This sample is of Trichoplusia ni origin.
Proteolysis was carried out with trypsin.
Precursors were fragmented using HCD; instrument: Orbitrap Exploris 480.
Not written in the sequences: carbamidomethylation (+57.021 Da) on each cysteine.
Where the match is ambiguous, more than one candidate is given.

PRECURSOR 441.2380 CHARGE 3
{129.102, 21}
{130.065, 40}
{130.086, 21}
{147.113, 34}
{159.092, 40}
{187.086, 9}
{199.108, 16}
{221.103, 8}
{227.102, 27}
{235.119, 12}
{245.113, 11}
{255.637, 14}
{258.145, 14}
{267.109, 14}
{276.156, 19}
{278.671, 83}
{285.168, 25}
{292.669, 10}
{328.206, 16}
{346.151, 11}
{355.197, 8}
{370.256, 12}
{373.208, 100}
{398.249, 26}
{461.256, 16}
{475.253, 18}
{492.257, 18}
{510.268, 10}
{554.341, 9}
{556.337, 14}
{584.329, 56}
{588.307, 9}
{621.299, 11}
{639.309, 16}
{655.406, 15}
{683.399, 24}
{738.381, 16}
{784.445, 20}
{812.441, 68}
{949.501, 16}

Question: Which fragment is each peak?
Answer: 147.113 (y1); 276.156 (y2); 373.208 (y3); 510.268 (y4); 255.637 (y4++); 639.309 (y5); 738.381 (y6); 285.168 (b3); 398.249 (b4); 584.329 (b5); 292.669 (b5++); 683.399 (b6); 812.441 (b7); 949.501 (b8); 475.253 (b8++); 588.307 (b10++); 129.102 (y1-H2O); 130.086 (y1-NH3); 258.145 (y2-H2O); 355.197 (y3-H2O); 492.257 (y4-H2O); 621.299 (y5-H2O); 370.256 (a4); 556.337 (a5); 655.406 (a6); 784.445 (a7); 199.108 (internal PE-CO); 227.102 (internal PE); 235.119 (internal HP); 267.109 (internal EH); 159.092 (immonium W)

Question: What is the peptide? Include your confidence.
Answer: GARIWVEHPEK
How sure: secure, 99%

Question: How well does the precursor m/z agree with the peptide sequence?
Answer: Since the calculated m/z is 441.2386, the error works out to -1.3 ppm.

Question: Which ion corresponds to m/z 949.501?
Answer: m/z 949.501 is labelled b8, which refers to the first 8 residues (GARIWVEH), charge 1+.

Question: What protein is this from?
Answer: Unconventional myosin-Va isoform X1 (LOC113499869, A0A7E5W6V9), residues 10 to 20.

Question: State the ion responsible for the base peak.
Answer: m/z 373.208: y3, the last 3 residues (PEK), charge 1+.